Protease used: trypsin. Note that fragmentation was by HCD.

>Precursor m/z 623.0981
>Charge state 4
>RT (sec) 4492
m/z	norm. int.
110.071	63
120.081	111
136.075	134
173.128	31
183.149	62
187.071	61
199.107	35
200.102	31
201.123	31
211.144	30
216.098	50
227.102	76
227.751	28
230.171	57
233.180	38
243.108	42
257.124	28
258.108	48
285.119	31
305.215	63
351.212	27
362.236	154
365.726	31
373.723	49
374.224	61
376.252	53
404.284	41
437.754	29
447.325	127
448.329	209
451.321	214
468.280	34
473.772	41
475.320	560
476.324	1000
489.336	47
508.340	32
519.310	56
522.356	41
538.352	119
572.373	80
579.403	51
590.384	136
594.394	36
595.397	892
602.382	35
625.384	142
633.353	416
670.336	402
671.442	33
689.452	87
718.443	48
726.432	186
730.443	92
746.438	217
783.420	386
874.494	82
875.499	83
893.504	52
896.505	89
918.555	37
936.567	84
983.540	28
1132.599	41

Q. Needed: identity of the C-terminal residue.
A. It is lysine (K).

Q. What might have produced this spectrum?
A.
1) [TMTpro]-YSDLLSQSLNQPLTSSK[TMTpro] | very strong, 99%

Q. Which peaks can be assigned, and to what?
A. 451.321 is y(1) +K[TMTpro] | 538.352 is y(2) +S | 625.384 is y(3) +S | 726.432 is y(4) +T | 936.567 is y(6) +PL | 468.280 is b(1) +[TMTpro]-Y | 670.336 is b(3) +SD | 783.420 is b(4) +L | 896.505 is b(5) +L | 983.540 is b(6) +S | 918.555 is y(6)-H2O | 136.075 is imm. Y | 305.215 is tag ion

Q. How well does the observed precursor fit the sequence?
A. The theoretical m/z is 623.0990, which gives an error of -1.5 ppm.